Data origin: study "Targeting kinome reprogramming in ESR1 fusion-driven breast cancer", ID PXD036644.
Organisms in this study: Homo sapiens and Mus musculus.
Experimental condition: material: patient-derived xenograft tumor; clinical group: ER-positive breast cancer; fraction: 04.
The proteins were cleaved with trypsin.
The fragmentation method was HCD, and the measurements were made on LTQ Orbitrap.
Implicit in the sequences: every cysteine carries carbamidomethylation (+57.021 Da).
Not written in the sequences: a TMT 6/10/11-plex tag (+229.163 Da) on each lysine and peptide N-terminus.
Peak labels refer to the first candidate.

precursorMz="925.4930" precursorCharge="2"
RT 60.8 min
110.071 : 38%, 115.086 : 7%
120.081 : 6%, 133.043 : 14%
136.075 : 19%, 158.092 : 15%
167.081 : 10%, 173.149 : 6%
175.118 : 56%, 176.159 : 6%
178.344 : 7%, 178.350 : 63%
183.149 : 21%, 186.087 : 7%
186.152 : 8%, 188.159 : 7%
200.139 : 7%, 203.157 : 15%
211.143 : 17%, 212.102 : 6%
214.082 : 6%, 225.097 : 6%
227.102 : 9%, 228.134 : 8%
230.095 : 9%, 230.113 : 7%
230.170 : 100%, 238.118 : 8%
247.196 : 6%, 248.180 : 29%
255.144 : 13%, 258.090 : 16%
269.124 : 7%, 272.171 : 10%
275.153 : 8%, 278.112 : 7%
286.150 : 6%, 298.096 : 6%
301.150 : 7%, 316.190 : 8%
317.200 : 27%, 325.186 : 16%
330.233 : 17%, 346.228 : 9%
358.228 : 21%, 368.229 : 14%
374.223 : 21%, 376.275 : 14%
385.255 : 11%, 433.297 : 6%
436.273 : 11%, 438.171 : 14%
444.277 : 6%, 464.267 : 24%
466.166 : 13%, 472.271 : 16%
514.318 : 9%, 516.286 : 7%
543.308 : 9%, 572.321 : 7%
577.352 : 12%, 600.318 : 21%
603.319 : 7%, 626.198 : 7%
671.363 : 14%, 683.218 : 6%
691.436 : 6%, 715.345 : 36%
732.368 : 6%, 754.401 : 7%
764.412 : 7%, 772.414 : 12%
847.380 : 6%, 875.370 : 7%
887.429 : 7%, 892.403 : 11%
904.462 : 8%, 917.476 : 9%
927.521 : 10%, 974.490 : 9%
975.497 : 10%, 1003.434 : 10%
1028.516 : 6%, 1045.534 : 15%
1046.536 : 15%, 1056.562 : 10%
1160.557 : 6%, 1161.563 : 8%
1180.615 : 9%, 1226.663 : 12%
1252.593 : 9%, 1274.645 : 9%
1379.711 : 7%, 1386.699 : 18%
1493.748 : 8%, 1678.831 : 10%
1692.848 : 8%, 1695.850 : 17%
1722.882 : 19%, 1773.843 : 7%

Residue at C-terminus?
Arginine (R)

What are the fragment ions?
y1 +R: 175.118
y3 +PL: 385.255
b1 +Q: 358.228
b2 +N: 472.271
b3 +A: 543.308
b4 +Q: 671.363
b5 +T: 772.414
b7 +MA: 974.490
y1-NH3: 158.092
y3-NH3: 368.229
b5-H2O: 754.401
a1: 330.233
a2: 444.277
Y immonium: 136.075
cleaved tag: 230.170
b7+i: 975.497

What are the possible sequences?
{"QNAQTMAYNITPLR": 0.98}

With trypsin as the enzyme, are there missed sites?
No missed sites.

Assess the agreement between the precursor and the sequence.
The calculated m/z comes out at 925.4932, for an error of -0.2 ppm.